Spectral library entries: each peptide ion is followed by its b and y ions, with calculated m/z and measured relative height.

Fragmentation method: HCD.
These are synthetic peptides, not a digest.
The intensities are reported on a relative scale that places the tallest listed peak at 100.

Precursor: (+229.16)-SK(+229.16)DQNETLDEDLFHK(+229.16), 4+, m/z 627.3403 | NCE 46
257.171 53 y(2)++, 317.202 5 b(1)+, 330.705 6 y(3)++, 337.734 5 b(2)++, 376.276 100 y(1)+, 395.247 64 b(3)++,
459.276 20 b(4)++, 513.335 54 y(2)+, 516.298 30 b(5)++, 580.819 44 b(6)++, 623.337 3 y(8)++, 631.343 32 b(7)++,
660.403 16 y(3)+, 687.885 5 b(8)++, 745.399 29 b(9)++, 773.487 3 y(4)+, 789.487 8 b(3)+, 809.920 3 b(10)++,
859.433 3 y(12)++, 867.433 13 b(11)++, 888.514 2 y(5)+, 917.546 2 b(4)+, 1031.589 3 b(5)+, 1160.631 3 b(6)+

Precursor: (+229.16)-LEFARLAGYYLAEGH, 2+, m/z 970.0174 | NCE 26
156.077 54 y(1)+, 213.098 52 y(2)+, 342.141 26 y(3)+, 343.254 10 b(1)+, 413.178 26 y(4)+, 472.297 18 b(2)+,
526.262 16 y(5)+, 619.365 5 b(3)+, 689.325 18 y(6)+, 763.932 16 b(11)++, 799.451 23 b(12)++, 846.503 3 b(5)+,
863.972 100 b(13)++, 892.483 84 b(14)++, 909.410 11 y(8)+, 959.588 7 b(6)+, 1030.625 13 b(7)+, 1093.531 5 y(10)+,
1250.709 13 b(9)+, 1320.670 5 y(12)+, 1413.773 11 b(10)+, 1467.738 5 y(13)+, 1526.857 10 b(11)+, 1726.937 15 b(13)+,
1783.958 16 b(14)+

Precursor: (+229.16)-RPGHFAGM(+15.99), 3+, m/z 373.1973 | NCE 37
166.053 24 y(1)+, 193.639 2 b(1)++, 223.075 9 y(2)+, 270.676 7 b(3)++, 339.206 100 b(4)++, 386.271 6 b(1)+,
412.740 45 b(5)++, 448.259 17 b(6)++, 476.769 7 b(7)++, 540.346 15 b(3)+, 677.404 19 b(4)+

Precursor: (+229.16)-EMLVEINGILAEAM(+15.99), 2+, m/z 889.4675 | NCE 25
166.053 49 y(1)+, 237.090 100 y(2)+, 366.133 27 y(3)+, 437.170 37 y(4)+, 550.254 41 y(5)+, 663.338 11 y(6)+,
702.406 30 b(4)+, 831.448 30 b(5)+, 944.532 41 b(6)+, 1058.575 31 b(7)+, 1115.597 52 b(8)+, 1228.681 99 b(9)+,
1341.765 52 b(10)+, 1412.802 51 b(11)+, 1541.845 33 b(12)+